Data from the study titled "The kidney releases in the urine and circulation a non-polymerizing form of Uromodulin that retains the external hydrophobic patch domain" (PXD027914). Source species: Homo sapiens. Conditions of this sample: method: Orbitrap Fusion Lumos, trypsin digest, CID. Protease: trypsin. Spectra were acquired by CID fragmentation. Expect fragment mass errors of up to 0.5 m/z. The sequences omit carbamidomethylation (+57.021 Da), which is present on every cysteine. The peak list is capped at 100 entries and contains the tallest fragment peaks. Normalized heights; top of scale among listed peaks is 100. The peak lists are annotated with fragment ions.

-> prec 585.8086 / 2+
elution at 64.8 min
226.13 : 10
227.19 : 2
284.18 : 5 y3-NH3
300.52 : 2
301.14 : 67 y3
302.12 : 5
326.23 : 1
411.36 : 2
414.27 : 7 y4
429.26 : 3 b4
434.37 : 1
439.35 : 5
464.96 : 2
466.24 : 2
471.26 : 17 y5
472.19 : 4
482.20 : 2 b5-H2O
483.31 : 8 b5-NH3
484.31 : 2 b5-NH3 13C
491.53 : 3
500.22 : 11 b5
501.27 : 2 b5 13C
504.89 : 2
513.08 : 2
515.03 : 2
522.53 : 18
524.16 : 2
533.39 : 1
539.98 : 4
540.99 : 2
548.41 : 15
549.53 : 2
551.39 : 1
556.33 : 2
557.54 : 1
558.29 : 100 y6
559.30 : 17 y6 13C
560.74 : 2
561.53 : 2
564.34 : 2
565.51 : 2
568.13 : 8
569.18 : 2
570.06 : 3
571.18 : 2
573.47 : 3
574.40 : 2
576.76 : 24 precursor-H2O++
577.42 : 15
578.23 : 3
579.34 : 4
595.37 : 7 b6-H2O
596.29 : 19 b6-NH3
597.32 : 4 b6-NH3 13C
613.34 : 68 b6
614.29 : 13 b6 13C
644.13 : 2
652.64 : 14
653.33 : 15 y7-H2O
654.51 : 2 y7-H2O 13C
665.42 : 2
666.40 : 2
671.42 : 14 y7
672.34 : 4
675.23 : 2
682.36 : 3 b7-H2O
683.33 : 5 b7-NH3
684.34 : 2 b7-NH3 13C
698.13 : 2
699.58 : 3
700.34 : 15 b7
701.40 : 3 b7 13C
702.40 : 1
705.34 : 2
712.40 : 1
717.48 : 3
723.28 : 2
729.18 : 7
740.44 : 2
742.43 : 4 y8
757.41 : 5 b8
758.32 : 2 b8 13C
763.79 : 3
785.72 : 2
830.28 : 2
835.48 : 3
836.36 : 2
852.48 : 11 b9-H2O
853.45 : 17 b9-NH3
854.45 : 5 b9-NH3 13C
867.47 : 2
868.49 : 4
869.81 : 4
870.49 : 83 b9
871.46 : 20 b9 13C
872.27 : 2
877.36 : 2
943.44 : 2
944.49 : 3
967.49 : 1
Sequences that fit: {"LSNNALSGLPQG": "confident, 99%"}
Theoretical neutral mass: 1169.6041 Da
Bonds covered: 6 of 11
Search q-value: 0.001
Protein: Carboxypeptidase N subunit 2 (CPN2, P22792)
Measured neutral mass: 1169.603 Da
Residues whose order the peaks leave open: L1-N4, P10-G12